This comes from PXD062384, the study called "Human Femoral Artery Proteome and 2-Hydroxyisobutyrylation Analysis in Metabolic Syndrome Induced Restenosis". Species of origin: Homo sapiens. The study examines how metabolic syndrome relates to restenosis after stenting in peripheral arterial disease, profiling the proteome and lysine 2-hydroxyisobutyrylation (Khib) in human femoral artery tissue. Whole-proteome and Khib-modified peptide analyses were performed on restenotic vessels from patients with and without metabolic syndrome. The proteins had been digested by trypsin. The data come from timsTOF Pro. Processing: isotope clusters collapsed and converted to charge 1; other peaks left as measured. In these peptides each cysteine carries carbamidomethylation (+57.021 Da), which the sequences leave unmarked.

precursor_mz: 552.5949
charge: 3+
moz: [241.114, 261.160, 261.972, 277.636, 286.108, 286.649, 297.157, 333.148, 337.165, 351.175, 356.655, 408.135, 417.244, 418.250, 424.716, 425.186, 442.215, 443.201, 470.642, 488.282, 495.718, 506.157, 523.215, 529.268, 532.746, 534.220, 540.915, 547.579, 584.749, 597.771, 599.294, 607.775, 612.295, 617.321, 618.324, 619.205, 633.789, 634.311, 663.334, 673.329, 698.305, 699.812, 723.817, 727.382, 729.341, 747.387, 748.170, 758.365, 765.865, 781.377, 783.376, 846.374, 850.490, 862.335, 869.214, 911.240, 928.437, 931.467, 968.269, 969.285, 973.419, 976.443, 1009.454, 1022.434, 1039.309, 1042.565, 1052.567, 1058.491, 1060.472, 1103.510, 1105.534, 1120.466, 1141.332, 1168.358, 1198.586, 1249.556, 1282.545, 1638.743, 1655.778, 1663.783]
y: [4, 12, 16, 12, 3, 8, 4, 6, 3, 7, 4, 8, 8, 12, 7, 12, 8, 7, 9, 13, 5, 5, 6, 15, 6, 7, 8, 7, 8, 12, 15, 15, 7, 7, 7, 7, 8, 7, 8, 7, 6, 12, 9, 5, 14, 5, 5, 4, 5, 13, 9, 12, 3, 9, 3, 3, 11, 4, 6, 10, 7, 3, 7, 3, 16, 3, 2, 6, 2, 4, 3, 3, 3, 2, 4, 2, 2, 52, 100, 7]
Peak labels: 599.294 = b5, 781.377 = y6, 597.771 = y9++, 699.812 = y11++, 261.160 = y2, 928.437 = y7, 633.789 = b10++, 973.419 = b8-NH3, 698.305 = b11++, 495.718 = b8++, 1103.510 = b9, 241.114 = b2-NH3, 1249.556 = b10-NH3
Top hit: KEFGHEFDLYENK (99%)
Modified residues: none
Molecular formula: C76H106N18O24
Calculated monoisotopic mass: 1654.7627 Da
Precursor error: +0.1 ppm
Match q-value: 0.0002
Taxon: Homo sapiens
Neutral mass: 1654.763 Da